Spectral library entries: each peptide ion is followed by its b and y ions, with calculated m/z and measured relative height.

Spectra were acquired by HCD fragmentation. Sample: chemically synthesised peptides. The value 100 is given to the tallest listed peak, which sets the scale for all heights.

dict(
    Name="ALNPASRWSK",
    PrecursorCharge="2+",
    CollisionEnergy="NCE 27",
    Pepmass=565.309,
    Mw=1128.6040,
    m_z=[147.113, 185.128, 234.145, 299.171, 396.224, 416.227, 420.224, 473.249, 492.257, 529.791, 576.325, 663.357, 710.394, 734.394, 831.447, 896.474, 945.490, 983.506],
    y=[5, 36, 4, 24, 1, 45, 2, 100, 1, 9, 2, 7, 2, 7, 93, 3, 21, 5],
    ann=["y1", "b2", "y2", "b3", "b4", "y7++", "y3", "y8++", "b9++", "y9++", "y4", "y5", "b7", "y6", "y7", "b8", "y8", "b9"]
)

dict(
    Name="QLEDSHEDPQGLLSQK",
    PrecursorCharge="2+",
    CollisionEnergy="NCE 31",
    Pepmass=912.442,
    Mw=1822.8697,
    m_z=[147.113, 242.150, 275.171, 362.203, 371.193, 475.287, 486.219, 526.220, 573.251, 588.372, 618.760, 626.320, 645.393, 669.836, 710.310, 727.350, 791.871, 839.353, 848.413, 870.504, 954.380, 985.531, 1051.433, 1114.574, 1179.491, 1236.513, 1251.633, 1338.665, 1349.597, 1453.692, 1462.681, 1582.734],
    y=[15, 9, 13, 56, 5, 29, 3, 1, 4, 7, 9, 8, 23, 9, 6, 6, 4, 8, 6, 100, 19, 18, 2, 15, 2, 3, 8, 7, 7, 4, 3, 4],
    ann=["y1", "b2", "y2", "y3", "b3", "y4", "b4", "b9++", "b5", "y5", "b11++", "y11++", "y6", "y12++", "b6", "y13++", "y14++", "b7", "y15++", "y8", "b8", "y9", "b9", "y10", "b10", "b11", "y11", "y12", "b12", "y13", "b13", "y14"]
)

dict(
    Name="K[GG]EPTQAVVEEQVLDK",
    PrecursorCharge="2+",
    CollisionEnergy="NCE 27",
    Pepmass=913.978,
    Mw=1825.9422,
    m_z=[147.113, 262.140, 372.188, 375.224, 474.292, 570.288, 602.351, 677.336, 698.347, 728.388, 731.393, 769.384, 792.909, 840.926, 860.436, 868.452, 959.504, 967.521, 1058.573, 1096.563, 1129.610, 1225.606, 1257.668, 1353.664, 1358.716, 1452.733, 1455.769, 1584.812],
    y=[3, 7, 55, 8, 5, 4, 5, 2, 8, 44, 8, 6, 2, 2, 17, 10, 24, 6, 18, 2, 22, 2, 11, 2, 5, 3, 100, 2],
    ann=["y1", "y2", "b2", "y3", "y4", "b4", "y5", "b11++", "b5", "y13++", "y6", "b6", "y14++", "b14++", "y7", "b7", "y8", "b8", "y9", "b9", "y10", "b10", "y11", "b11", "y12", "b12", "y13", "y14"]
)

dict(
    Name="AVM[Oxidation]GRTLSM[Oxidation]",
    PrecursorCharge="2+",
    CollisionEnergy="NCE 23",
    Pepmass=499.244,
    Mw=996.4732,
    m_z=[166.053, 171.113, 253.085, 318.148, 366.169, 414.191, 416.721, 463.725, 531.271, 623.318, 632.318, 680.340, 745.403, 827.375, 832.435],
    y=[22, 36, 35, 16, 2, 92, 2, 21, 4, 2, 3, 49, 36, 100, 23],
    ann=["y1", "b2", "y2", "b3", "y3", "y7++", "b8++", "y8++", "b5", "y5", "b6", "y6", "b7", "y7", "b8"]
)

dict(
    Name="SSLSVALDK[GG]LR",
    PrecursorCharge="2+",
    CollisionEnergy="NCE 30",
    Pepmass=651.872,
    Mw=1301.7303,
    m_z=[175.071, 175.119, 288.155, 288.203, 375.187, 415.248, 464.782, 474.256, 508.298, 530.341, 545.293, 564.840, 645.368, 758.452, 829.489, 928.557, 1015.589, 1128.674],
    y=[6, 6, 6, 3, 12, 3, 2, 2, 3, 10, 2, 3, 26, 40, 100, 31, 46, 4],
    ann=["b2", "y1", "b3", "y2", "b4", "y6++", "y7++", "b5", "y8++", "y3", "b6", "y9++", "y4", "y5", "y6", "y7", "y8", "y9"]
)

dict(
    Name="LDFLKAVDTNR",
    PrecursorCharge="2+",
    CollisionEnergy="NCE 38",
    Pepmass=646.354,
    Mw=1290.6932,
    m_z=[175.119, 229.118, 289.162, 376.187, 390.210, 402.222, 458.764, 505.237, 532.298, 589.812, 604.305, 675.342, 688.403, 803.437, 916.521, 1063.589],
    y=[13, 39, 3, 34, 49, 18, 4, 7, 7, 5, 31, 100, 4, 69, 18, 6],
    ann=["y1", "b2", "y2", "b3", "y3", "y7++", "y8++", "y4", "y9++", "y10++", "y5", "y6", "b6", "y7", "y8", "y9"]
)

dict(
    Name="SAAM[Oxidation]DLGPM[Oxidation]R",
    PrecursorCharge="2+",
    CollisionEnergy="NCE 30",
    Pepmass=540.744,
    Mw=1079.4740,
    m_z=[159.076, 175.119, 230.114, 322.154, 377.149, 419.207, 426.191, 461.710, 476.229, 492.176, 497.228, 589.313, 605.260, 662.281, 704.340, 851.375, 922.412],
    y=[42, 9, 29, 2, 10, 27, 18, 25, 100, 12, 5, 37, 4, 2, 74, 31, 27],
    ann=["b2", "y1", "b3", "y2", "b4", "y3", "y7++", "y8++", "y4", "b5", "y9++", "y5", "b6", "b7", "y6", "y7", "y8"]
)

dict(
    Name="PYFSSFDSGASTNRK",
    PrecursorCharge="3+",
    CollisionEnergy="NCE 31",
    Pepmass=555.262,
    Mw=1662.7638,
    m_z=[147.113, 259.656, 261.123, 303.172, 303.214, 338.690, 367.201, 408.192, 410.717, 417.257, 468.231, 495.224, 518.305, 541.765, 582.256, 585.281, 605.337, 628.797, 676.374, 702.331, 729.324, 733.395, 783.863, 820.427, 844.351, 935.454, 988.405, 1082.522, 1169.555, 1256.587],
    y=[8, 2, 43, 12, 3, 9, 11, 11, 30, 7, 8, 7, 15, 12, 8, 26, 48, 50, 18, 100, 5, 32, 40, 32, 10, 25, 3, 8, 7, 8],
    ann=["y1", "y4++", "b2", "y5++", "y2", "y6++", "y7++", "b3", "y8++", "y3", "y9++", "b4", "y4", "y10++", "b5", "y11++", "y5", "y12++", "y6", "y13++", "b6", "y7", "y14++", "y8", "b7", "y9", "b9", "y10", "y11", "y12"]
)

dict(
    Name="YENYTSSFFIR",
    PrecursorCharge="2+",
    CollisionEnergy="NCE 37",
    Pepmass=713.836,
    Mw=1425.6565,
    m_z=[175.119, 288.203, 293.113, 407.156, 435.271, 582.340, 669.372, 756.404, 857.452, 1020.515, 1134.558, 1263.600],
    y=[37, 10, 67, 25, 13, 14, 25, 71, 100, 41, 64, 10],
    ann=["y1", "y2", "b2", "b3", "y3", "y4", "y5", "y6", "y7", "y8", "y9", "y10"]
)

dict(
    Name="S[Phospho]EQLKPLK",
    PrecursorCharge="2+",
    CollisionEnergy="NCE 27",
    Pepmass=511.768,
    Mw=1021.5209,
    m_z=[147.113, 260.197, 297.048, 357.250, 363.747, 425.107, 428.269, 485.345, 538.191, 598.429, 726.487, 763.339, 855.530, 876.423],
    y=[57, 8, 3, 100, 22, 27, 13, 42, 8, 63, 28, 2, 3, 5],
    ann=["y1", "y2", "b2", "y3", "y6++", "b3", "y7++", "y4", "b4", "y5", "y6", "b6", "y7", "b7"]
)

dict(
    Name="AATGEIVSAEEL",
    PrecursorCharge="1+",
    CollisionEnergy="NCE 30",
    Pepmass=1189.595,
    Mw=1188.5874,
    m_z=[132.102, 143.081, 244.129, 261.145, 301.151, 390.187, 430.193, 543.277, 642.346, 647.325, 729.378, 760.409, 800.415, 929.457],
    y=[4, 2, 10, 6, 9, 4, 100, 91, 40, 8, 15, 3, 8, 9],
    ann=["y1", "b2", "b3", "y2", "b4", "y3", "b5", "b6", "b7", "y6", "b8", "y7", "b9", "b10"]
)

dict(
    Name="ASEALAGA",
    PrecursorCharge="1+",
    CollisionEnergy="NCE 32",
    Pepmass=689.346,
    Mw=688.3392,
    m_z=[147.076, 159.076, 218.114, 288.119, 331.198, 359.156, 472.240, 543.277],
    y=[6, 21, 11, 86, 8, 100, 34, 10],
    ann=["y2", "b2", "y3", "b3", "y4", "b4", "b5", "b6"]
)

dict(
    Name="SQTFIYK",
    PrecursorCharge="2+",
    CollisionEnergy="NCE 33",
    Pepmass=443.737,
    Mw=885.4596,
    m_z=[147.113, 216.098, 285.668, 310.176, 317.146, 423.260, 570.329, 671.376, 799.435],
    y=[58, 36, 2, 100, 6, 28, 19, 48, 2],
    ann=["y1", "b2", "y4++", "y2", "b3", "y3", "y4", "y5", "y6"]
)

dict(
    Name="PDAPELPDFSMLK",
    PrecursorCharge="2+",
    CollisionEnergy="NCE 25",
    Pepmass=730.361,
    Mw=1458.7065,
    m_z=[147.113, 213.087, 260.197, 284.124, 381.177, 391.237, 478.269, 510.219, 588.802, 623.304, 624.321, 625.338, 720.356, 740.365, 835.383, 837.417, 950.502, 982.452, 1069.484, 1079.544, 1176.597, 1200.524, 1247.634, 1313.608, 1362.661],
    y=[4, 43, 4, 88, 3, 1, 3, 12, 46, 31, 41, 11, 1, 2, 4, 78, 17, 1, 2, 10, 100, 2, 21, 2, 12],
    ann=["y1", "b2", "y2", "b3", "b4", "y3", "y4", "b5", "y10++", "b6", "y11++", "y5", "b7", "y6", "b8", "y7", "y8", "b9", "b10", "y9", "y10", "b11", "y11", "b12", "y12"]
)